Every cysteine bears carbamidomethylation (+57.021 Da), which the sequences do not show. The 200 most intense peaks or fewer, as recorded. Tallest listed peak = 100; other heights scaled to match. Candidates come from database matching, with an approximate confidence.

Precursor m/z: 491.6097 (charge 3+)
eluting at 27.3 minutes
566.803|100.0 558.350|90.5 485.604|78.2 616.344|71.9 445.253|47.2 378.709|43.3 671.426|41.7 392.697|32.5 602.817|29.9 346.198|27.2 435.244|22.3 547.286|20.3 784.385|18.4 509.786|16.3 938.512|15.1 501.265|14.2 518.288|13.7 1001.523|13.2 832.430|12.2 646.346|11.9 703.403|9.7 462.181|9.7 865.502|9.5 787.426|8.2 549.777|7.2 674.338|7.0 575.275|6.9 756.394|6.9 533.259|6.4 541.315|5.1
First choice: QLVNH[+15.9949]GHILVNGR - 65% or QLVNHGH[+15.9949]ILVNGR - 10% or none of these - 25%
The doubt is over which residue is modified.
Annotated peaks, assuming the first:
- 566.80: y(10)(2+)
- 558.35: y(5)
- 485.60: precursor-H2O(3+)
- 616.34: y(11)(2+)
- 445.25: y(4)
- 671.43: y(6)
- 392.70: b(7)-H2O(2+)
- 784.39: b(7)-H2O
- 509.79: y(9)(2+)
- 501.27: y(9)-NH3(2+)
- 1001.52: y(9)-NH3
- 865.50: y(8)
- 541.32: y(5)-NH3

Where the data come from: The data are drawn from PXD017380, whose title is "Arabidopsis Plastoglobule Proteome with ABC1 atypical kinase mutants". Source organism: Arabidopsis thaliana. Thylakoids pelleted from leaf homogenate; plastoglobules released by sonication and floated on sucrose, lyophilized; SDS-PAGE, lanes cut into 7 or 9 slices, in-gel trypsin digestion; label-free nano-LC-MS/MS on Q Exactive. Conditions of this sample: strain: Col-0; time: 2.5 weeks growth; medium: soil, 16 hour photoperiod. Protease: trypsin. MS instrument: Q Exactive.